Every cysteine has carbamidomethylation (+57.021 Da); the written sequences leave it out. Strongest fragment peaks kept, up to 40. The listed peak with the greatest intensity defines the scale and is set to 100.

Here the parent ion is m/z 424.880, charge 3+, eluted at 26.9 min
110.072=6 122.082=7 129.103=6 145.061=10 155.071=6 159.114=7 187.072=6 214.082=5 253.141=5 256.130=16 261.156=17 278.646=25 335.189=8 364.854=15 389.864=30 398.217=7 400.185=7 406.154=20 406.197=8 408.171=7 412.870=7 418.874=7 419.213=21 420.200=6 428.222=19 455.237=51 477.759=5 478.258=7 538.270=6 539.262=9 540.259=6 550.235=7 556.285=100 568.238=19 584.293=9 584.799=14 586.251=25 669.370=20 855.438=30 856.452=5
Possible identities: {"SGSSVGEITGHNK": "99%"}
Elemental formula: C51H85N17O21; Monoisotopic mass: 1271.6106 Da; Cleavages seen: 8 of 12; From protein: WD repeat-containing protein 1 (WDR1, O75083); Residues: 135-147; Neutral mass: 1271.618 Da; Stretches of unproven order: S1-G2, G6-E7, N12-K13
Annotated peaks: immonium H = 110.07, y1-H2O = 129.10, b2 = 145.06, internal GE = 187.07, b3-H2O = 214.08, y2 = 261.16, y5++ = 278.65, y6++ = 335.19, y3 = 398.22, b5-H2O = 400.19, precursor-H2O+++ = 418.87, y8-H2O++ = 419.21, y8++ = 428.22, y4 = 455.24, y9++ = 477.76, y5-H2O = 538.27, y5-NH3 = 539.26, y5 = 556.29, y12-H2O++ = 584.29, b7-H2O = 586.25, y6 = 669.37, y8 = 855.44

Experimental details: organism=Homo sapiens. Fragmentation mode: HCD.